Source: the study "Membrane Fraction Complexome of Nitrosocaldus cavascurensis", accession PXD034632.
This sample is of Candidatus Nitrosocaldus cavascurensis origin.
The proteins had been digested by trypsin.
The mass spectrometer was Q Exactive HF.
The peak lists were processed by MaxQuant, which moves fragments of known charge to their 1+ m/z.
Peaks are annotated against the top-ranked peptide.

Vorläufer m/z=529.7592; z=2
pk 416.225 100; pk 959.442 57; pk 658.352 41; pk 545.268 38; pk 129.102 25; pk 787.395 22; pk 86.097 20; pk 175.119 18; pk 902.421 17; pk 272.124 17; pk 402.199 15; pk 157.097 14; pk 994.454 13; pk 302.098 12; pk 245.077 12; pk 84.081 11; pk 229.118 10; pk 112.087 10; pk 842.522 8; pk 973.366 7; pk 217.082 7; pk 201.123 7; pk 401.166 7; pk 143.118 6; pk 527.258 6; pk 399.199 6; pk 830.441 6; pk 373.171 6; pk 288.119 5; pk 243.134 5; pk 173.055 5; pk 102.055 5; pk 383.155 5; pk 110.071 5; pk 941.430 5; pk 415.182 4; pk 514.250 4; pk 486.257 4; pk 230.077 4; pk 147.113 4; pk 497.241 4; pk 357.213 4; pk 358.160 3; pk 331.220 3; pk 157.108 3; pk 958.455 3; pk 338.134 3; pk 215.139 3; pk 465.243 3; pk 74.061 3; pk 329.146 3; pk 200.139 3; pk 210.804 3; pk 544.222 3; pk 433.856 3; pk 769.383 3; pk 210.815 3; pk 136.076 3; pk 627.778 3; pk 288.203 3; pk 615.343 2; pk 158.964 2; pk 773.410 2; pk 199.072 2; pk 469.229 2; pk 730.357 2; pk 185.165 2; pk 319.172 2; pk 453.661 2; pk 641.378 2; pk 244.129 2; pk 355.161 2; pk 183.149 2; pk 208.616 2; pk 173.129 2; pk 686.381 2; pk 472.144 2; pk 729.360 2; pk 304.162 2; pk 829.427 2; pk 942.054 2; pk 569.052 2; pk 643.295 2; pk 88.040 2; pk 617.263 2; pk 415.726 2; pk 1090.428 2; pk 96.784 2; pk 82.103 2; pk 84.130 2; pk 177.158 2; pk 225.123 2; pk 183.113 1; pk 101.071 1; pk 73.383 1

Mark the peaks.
{"175.119": "y1 +R", "319.172": "y3 +GS", "416.225": "y4 +P", "545.268": "y5 +E", "658.352": "y6 +L", "787.395": "y7 +E", "902.421": "y8 +D", "959.442": "y9 +G", "157.097": "b2 +VG", "272.124": "b3 +D", "401.166": "b4 +E", "514.250": "b5 +L", "643.295": "b6 +E", "157.108": "y1-H2O", "399.199": "y4-NH3", "527.258": "y5-H2O", "769.383": "y7-H2O", "941.430": "y9-H2O", "383.155": "b4-H2O", "129.102": "a2", "244.129": "a3", "373.171": "a4", "486.257": "a5", "173.055": "int GD", "215.139": "int EL-CO", "217.082": "int DE-CO", "225.123": "int EL-H2O", "243.134": "int EL", "245.077": "int DE", "302.098": "int GDE", "358.160": "int DEL", "415.182": "int GDEL", "469.229": "int ELEP", "86.097": "L/I immonium", "88.040": "D immonium", "102.055": "E immonium", "112.087": "R-NH3 immonium"}

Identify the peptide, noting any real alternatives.
VGDELEPGSR - 99%

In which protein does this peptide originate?
A-type ATP synthase subunit A (atpA, A0A2K5ANP5), residues 126 to 135.

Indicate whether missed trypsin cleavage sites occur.
There are none.